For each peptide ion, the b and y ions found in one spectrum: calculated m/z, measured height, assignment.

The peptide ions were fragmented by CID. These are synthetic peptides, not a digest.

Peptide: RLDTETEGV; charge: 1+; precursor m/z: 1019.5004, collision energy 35
* 385.219[58] (b(3))
* 486.267[7] (b(4))
* 615.310[33] (b(5))
* 716.357[8] (b(6))
* 845.400[100] (b(7))
* 863.399[2] (y(8))
* 902.421[23] (b(8))

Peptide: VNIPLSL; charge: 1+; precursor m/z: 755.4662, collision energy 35
* 327.203[1] (b(3))
* 424.255[2] (b(4))
* 429.271[100] (y(4))
* 537.340[12] (b(5))
* 542.355[11] (y(5))
* 624.372[27] (b(6))

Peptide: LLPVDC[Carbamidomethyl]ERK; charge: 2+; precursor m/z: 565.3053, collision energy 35
* 227.175[2] (b(2))
* 303.214[3] (y(2))
* 452.221[100] (y(7)^2)
* 508.763[3] (y(8)^2)
* 538.324[2] (b(5))
* 592.287[4] (y(4))
* 707.314[3] (y(5))
* 827.397[1] (b(7))
* 903.435[13] (y(7))

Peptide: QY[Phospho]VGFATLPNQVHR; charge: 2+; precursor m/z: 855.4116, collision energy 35
* 432.246[2] (y(7)^2)
* 518.288[1] (y(9)^2)
* 620.333[2] (y(11)^2)
* 653.348[1] (y(5))
* 669.867[2] (y(12)^2)
* 746.291[3] (b(6))
* 750.401[23] (y(6))
* 768.356[2] (b(13)^2)
* 791.382[3] (y(13)^2)
* 847.339[100] (b(7))
* 863.485[4] (y(7))
* 960.423[2] (b(8))
* 964.532[3] (y(8))
* 1035.569[3] (y(9))
* 1239.659[1] (y(11))
* 1338.728[1] (y(12))

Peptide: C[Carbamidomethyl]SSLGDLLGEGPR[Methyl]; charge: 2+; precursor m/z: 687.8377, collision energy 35
* 248.070[13] (b(2))
* 286.187[15] (y(2))
* 321.682[5] (y(6)^2)
* 335.102[10] (b(3))
* 343.209[34] (y(3))
* 378.224[1] (y(7)^2)
* 448.186[13] (b(4))
* 464.248[1] (y(9)^2)
* 472.251[17] (y(4))
* 505.208[9] (b(5))
* 520.790[20] (y(10)^2)
* 529.273[100] (y(5))
* 564.306[17] (y(11)^2)
* 607.822[14] (y(12)^2)
* 620.234[28] (b(6))
* 642.357[67] (y(6))
* 733.319[14] (b(7))
* 755.441[19] (y(7))
* 846.403[26] (b(8))
* 870.468[21] (y(8))
* 903.424[7] (b(9))
* 927.489[87] (y(9))
* 1032.467[27] (b(10))
* 1040.573[23] (y(10))
* 1089.488[13] (b(11))
* 1127.605[27] (y(11))
* 1186.541[8] (b(12))

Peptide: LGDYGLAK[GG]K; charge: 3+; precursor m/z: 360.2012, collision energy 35
* 147.113[3] (y(1))
* 171.113[5] (b(2))
* 230.648[14] (y(3)^2)
* 286.140[4] (b(3))
* 287.190[7] (y(4)^2)
* 315.700[2] (y(5)^2)
* 389.251[20] (y(2))
* 397.232[14] (y(6)^2)
* 449.203[3] (b(4))
* 454.745[17] (y(7)^2)
* 460.288[54] (y(3))
* 466.745[1] (b(8)^2)
* 483.256[100] (y(8)^2)
* 506.225[43] (b(5))
* 573.372[4] (y(4))
* 619.309[12] (b(6))
* 630.393[7] (y(5))

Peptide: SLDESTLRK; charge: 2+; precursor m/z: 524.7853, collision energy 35
* 201.123[22] (b(2))
* 303.214[13] (y(2))
* 316.150[28] (b(3))
* 367.214[26] (y(6)^2)
* 416.298[16] (y(3))
* 424.727[88] (y(7)^2)
* 445.193[11] (b(4))
* 451.733[8] (b(8)^2)
* 481.269[22] (y(8)^2)
* 517.346[27] (y(4))
* 532.225[2] (b(5))
* 604.378[65] (y(5))
* 633.273[2] (b(6))
* 733.420[58] (y(6))
* 848.447[100] (y(7))
* 902.458[31] (b(8))

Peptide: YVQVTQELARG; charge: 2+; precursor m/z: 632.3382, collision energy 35
* 232.140[4] (y(2))
* 263.139[6] (b(2))
* 303.178[8] (y(3))
* 387.709[2] (y(7)^2)
* 391.198[14] (b(3))
* 416.262[7] (y(4))
* 490.266[10] (b(4))
* 501.272[19] (y(9)^2)
* 545.304[20] (y(5))
* 550.807[6] (y(10)^2)
* 591.314[6] (b(5))
* 594.822[100] (b(10)^2)
* 673.363[12] (y(6))
* 719.372[4] (b(6))
* 774.410[30] (y(7))
* 848.415[6] (b(7))
* 873.479[20] (y(8))
* 961.499[8] (b(8))
* 1001.537[19] (y(9))
* 1032.536[7] (b(9))

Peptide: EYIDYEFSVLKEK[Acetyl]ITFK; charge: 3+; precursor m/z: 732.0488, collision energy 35
* 293.113[1] (b(2))
* 294.181[2] (y(2))
* 395.229[1] (y(3))
* 468.282[3] (y(7)^2)
* 508.313[1] (y(4))
* 524.824[3] (y(8)^2)
* 574.358[3] (y(9)^2)
* 617.874[9] (y(10)^2)
* 678.419[1] (y(5))
* 691.408[11] (y(11)^2)
* 755.929[46] (y(12)^2)
* 807.461[3] (y(6))
* 837.461[42] (y(13)^2)
* 894.975[100] (y(14)^2)
* 951.517[23] (y(15)^2)

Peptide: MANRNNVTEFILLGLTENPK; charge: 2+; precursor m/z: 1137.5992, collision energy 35
* 358.208[8] (y(3))
* 473.229[2] (b(4))
* 487.251[9] (y(4))
* 549.332[2] (y(10)^2)
* 587.272[9] (b(5))
* 588.299[19] (y(5))
* 589.275[7] (b(10)^2)
* 622.866[6] (y(11)^2)
* 687.387[4] (y(12)^2)
* 701.383[18] (y(6))
* 702.359[8] (b(12)^2)
* 737.911[3] (y(13)^2)
* 758.404[70] (y(7))
* 787.411[5] (b(14)^2)
* 800.383[29] (b(7))
* 843.953[8] (b(15)^2)
* 844.467[5] (y(15)^2)
* 871.488[41] (y(8))
* 894.477[6] (b(16)^2)
* 901.431[16] (b(8))
* 958.999[5] (b(17)^2)
* 979.539[11] (y(17)^2)
* 984.572[61] (y(9))
* 1030.474[63] (b(9))
* 1036.560[15] (y(18)^2)
* 1064.546[21] (b(19)^2)
* 1072.079[10] (y(19)^2)
* 1097.656[42] (y(10))
* 1177.542[26] (b(10))
* 1244.725[35] (y(11))
* 1290.626[65] (b(11))
* 1373.767[9] (y(12))
* 1403.710[62] (b(12))
* 1474.815[28] (y(13))
* 1516.794[100] (b(13))
* 1573.884[24] (y(14))
* 1686.900[32] (b(15))
* 1687.927[27] (y(15))
* 1787.947[8] (b(16))
* 1801.969[6] (y(16))
* 1916.990[31] (b(17))
* 1958.071[1] (y(17))

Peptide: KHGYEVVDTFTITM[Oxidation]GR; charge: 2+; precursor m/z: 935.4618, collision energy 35
* 266.161[1] (b(2))
* 480.223[5] (y(4))
* 486.246[2] (b(4))
* 593.308[2] (y(5))
* 615.289[3] (b(5))
* 628.321[1] (y(11)^2)
* 694.355[4] (y(6))
* 714.357[6] (b(6))
* 746.378[1] (b(13)^2)
* 802.885[1] (y(14)^2)
* 813.425[9] (b(7))
* 841.424[4] (y(7))
* 871.414[100] (y(15)^2)
* 928.452[8] (b(8))
* 942.471[11] (y(8))
* 1029.500[2] (b(9))
* 1057.498[12] (y(9))
* 1156.567[11] (y(10))
* 1176.568[3] (b(10))
* 1255.635[7] (y(11))
* 1277.616[2] (b(11))
* 1384.678[6] (y(12))
* 1390.700[4] (b(12))
* 1547.741[4] (y(13))
* 1604.762[15] (y(14))

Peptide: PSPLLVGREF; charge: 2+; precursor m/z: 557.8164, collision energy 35
* 185.092[6] (b(2))
* 395.229[7] (b(4))
* 410.756[4] (b(8)^2)
* 451.230[3] (y(3))
* 465.774[100] (y(8)^2)
* 475.277[23] (b(9)^2)
* 508.313[41] (b(5))
* 509.290[18] (y(9)^2)
* 607.381[44] (b(6))
* 664.403[2] (b(7))
* 720.404[26] (y(6))
* 820.504[4] (b(8))
* 833.488[4] (y(7))
* 930.541[41] (y(8))
* 949.547[3] (b(9))
* 1017.573[3] (y(9))